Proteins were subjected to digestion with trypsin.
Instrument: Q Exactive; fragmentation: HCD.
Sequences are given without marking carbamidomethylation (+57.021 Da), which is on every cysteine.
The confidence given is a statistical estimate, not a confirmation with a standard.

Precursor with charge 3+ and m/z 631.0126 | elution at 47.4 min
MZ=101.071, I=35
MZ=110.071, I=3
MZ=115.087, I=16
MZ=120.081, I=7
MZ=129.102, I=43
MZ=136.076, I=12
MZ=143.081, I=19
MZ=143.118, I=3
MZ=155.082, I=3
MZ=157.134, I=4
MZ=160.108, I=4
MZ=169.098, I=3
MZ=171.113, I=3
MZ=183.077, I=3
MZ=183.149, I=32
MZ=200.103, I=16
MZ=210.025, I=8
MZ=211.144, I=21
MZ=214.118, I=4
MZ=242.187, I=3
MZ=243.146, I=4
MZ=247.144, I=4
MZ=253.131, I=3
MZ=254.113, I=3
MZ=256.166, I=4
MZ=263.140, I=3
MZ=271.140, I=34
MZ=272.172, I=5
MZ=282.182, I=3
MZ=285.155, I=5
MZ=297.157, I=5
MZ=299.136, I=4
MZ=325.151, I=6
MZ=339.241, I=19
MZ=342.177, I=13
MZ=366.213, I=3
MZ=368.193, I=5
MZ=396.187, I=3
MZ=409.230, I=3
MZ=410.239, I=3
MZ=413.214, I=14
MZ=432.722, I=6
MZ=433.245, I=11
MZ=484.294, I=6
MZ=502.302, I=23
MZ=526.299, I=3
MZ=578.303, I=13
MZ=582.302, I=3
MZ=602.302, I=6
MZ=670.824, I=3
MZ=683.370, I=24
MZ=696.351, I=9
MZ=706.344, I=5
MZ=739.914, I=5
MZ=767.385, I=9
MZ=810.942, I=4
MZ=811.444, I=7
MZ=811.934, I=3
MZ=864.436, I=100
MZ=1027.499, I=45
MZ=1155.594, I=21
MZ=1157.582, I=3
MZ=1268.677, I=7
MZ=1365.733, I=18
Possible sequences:
* AAQAAIPIKYPANYRPF	near certain
Modifications: none
Formula: C90H135N23O22
Error: +0.4 ppm
Share of listed intensity explained: 80%
Backbone bonds with an ion: 13 of 16
Neutral mass: 1890.016 Da
Order not shown by the fragments: Y14-R15, P16-F17
Peaks accounted for: 263.140 = y2 +PF, 582.302 = y4 +YR, 696.351 = y5 +N, 767.385 = y6 +A, 864.436 = y7 +P, 432.722 = y7++, 1027.499 = y8 +Y, 1155.594 = y9 +K, 578.303 = y9++, 1268.677 = y10 +I, 1365.733 = y11 +P, 683.370 = y11++, 739.914 = y12++ +I, 810.942 = y14++ +AA, 143.081 = b2 +AA, 271.140 = b3 +Q, 342.177 = b4 +A, 413.214 = b5 +A, 526.299 = b6 +I, 253.131 = b3-H2O, 254.113 = b3-NH3, 325.151 = b4-NH3, 396.187 = b5-NH3, 115.087 = a2, 243.146 = a3, 169.098 = int PA, 183.149 = int IP-CO, 200.103 = int AQ, 211.144 = int IP, 242.187 = int IK, 256.166 = int AAI, 282.182 = int AIP, 339.241 = int PIK, 502.302 = int PIKY, 602.302 = int PANYR, 101.071 = Q immonium, 120.081 = F immonium, 136.076 = Y immonium, 811.444 = y14++ M+1